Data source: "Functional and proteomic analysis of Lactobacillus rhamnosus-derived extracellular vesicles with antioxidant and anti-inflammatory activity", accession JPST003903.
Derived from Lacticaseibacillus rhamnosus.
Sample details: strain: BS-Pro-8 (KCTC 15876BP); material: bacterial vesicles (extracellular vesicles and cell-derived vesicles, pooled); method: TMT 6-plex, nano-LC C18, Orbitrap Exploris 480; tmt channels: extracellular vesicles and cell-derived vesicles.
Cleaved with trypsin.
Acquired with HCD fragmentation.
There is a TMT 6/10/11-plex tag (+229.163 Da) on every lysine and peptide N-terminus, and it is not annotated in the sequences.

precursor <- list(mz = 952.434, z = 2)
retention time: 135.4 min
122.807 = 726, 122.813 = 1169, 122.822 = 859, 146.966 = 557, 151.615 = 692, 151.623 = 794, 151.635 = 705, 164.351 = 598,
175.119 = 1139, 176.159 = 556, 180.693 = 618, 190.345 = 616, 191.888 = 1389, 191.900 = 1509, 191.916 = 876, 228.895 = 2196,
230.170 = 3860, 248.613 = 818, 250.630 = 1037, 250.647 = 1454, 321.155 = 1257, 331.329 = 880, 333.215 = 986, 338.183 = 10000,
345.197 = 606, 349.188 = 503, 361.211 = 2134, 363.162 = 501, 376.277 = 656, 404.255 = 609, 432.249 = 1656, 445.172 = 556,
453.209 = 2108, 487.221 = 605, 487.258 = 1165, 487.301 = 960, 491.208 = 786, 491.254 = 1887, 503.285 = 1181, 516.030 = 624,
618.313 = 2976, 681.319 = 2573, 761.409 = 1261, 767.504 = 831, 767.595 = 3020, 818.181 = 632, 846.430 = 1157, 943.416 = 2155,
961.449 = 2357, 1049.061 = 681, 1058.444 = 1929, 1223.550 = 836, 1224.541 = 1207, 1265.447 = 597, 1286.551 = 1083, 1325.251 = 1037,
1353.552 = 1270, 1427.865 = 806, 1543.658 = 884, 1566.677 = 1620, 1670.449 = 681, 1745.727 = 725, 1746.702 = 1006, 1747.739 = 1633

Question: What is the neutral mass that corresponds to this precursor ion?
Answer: 1902.853 Da, where the mass equals 2 times (m/z − 1.00728).

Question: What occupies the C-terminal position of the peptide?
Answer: Arginine (R)

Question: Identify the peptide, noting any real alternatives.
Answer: MAADLDDFDLDDYR
Assignment confidence: very strong, 99%

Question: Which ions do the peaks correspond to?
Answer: 175.119 (y1); 230.170 (intact tag); 321.155 (y2-17); 333.215 (a1); 338.183 (y2); 361.211 (b1); 404.255 (a2); 432.249 (b2); 453.209 (y3); 503.285 (b3); 618.313 (b4); 681.319 (y5); 846.430 (b6); 943.416 (y7); 961.449 (b7); 1058.444 (y8); 1223.550 (b9); 1286.551 (y10); 1543.658 (y13); 1566.677 (b12)

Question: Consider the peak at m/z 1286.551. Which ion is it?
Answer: At m/z 1286.551 the ion is y10, which denotes the last 10 residues (LDDFDLDDYR), charge 1+.

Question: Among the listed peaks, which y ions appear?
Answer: y1, y2, y3, y5, y7, y8, y10 and y13.